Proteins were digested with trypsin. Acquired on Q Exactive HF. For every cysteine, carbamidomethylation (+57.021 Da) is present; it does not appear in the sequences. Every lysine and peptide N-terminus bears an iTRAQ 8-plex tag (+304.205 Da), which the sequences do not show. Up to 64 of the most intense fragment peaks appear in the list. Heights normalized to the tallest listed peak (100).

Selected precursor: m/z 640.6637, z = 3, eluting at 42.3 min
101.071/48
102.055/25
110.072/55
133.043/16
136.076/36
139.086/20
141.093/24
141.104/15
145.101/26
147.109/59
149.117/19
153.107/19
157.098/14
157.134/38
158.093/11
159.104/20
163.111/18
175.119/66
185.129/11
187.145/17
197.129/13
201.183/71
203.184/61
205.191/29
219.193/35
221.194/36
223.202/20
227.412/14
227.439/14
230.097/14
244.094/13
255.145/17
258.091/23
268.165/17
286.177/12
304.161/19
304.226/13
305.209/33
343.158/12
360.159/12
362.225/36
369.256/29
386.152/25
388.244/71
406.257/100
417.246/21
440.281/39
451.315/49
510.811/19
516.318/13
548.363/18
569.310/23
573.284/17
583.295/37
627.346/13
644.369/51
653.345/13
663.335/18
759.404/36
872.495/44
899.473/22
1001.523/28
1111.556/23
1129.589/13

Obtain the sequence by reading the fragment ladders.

Neutral mass 1918.969 Da (precursor m/z 640.6637, 3+).

From a start of water plus a proton (19.018), the y ions read from the C-terminal end:
y1 175.119: +156.101 = R
y2 304.161: +129.042 = E
y3 417.246: +113.085 = L/I
y4 516.318: +99.072 = V
y5 644.369: +128.051 = Q
y6 759.404: +115.035 = D
y7 872.495: +113.091 = L/I
y8 1001.523: +129.028 = E
y9 1129.589: +128.066 = Q
Difference between MH+ and the last y ion: 790.39 = an open gap

We read the b series from the N-terminus, starting from a proton (1.007):
b1 406.257: +405.250 = T with the terminal +304.21
b3 663.335: +257.078 = a gap that could be C(+57.02) + P

From b 663.335, y 1129.589 and the neutral mass: 128.06 = Q

That gives T<257.078>QQELDQVLER; these steps do not settle the rest. I and L are not distinguished.

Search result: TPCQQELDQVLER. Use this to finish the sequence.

- PC[+57.0215]: calculated 257.083, observed 257.078
The peptide's calculated mass is 1918.973 Da.

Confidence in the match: secure
Annotation: 101.071 = immonium Q | 102.055 = immonium E | 133.043 = immonium C(cam) | 158.093 = y1-17 | 175.119 = y1 | 304.161 = y2 | 386.152 = int. PCQ | 406.257 = b1 | 417.246 = y3 | 516.318 = y4 | 627.346 = y5-17 | 644.369 = y5 | 663.335 = b3 | 759.404 = y6 | 872.495 = y7 | 1001.523 = y8 | 1111.556 = y9-18 | 1129.589 = y9